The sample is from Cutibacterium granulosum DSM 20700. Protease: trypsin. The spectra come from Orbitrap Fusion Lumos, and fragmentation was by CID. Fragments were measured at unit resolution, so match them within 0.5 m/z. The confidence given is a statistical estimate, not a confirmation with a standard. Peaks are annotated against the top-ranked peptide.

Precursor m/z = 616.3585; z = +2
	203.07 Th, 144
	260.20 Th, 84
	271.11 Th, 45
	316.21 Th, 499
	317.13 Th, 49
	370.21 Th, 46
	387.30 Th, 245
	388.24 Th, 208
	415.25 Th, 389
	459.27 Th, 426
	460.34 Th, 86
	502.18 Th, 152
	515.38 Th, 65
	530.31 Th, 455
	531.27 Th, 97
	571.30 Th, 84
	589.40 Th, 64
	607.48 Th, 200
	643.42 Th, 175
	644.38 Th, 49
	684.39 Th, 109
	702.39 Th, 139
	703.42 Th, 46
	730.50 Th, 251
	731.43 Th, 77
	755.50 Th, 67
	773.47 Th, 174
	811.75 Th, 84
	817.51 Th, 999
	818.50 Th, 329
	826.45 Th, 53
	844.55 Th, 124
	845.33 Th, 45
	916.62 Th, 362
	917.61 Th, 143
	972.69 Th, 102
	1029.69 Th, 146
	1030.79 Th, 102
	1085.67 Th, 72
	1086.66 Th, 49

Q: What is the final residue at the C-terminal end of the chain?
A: K, lysine.

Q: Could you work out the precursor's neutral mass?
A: Multiplying (m/z − 1.00728) by 2 gives a neutral mass of 1230.702 Da.

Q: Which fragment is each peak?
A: 203.07 = b2; 260.20 = y2; 316.21 = b3; 370.21 = y3-H2O; 387.30 = a4; 388.24 = y3; 415.25 = b4; 459.27 = y4; 460.34 = y4 isotope; 502.18 = b5; 515.38 = y10 2+; 530.31 = y5; 531.27 = y5 isotope; 571.30 = b6-H2O; 589.40 = b6; 607.48 = precursor-H2O 2+; 643.42 = y6; 644.38 = y6 isotope; 684.39 = b7-H2O; 702.39 = b7; 703.42 = b7 isotope; 730.50 = y7; 731.43 = y7 isotope; 755.50 = b8-H2O; 773.47 = b8; 817.51 = y8; 818.50 = y8 isotope; 826.45 = b9-H2O; 844.55 = b9; 916.62 = y9; 917.61 = y9 isotope; 1029.69 = y10; 1030.79 = y10 isotope; 1085.67 = b11; 1086.66 = b11 isotope

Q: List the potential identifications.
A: MALVSSLAAQLK (99%)

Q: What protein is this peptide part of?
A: Aminopeptidase N (L860_02680, A0A9X5R413), residues 637 to 648 (shared; other genes: 1).

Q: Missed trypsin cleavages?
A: Missed cleavages: none.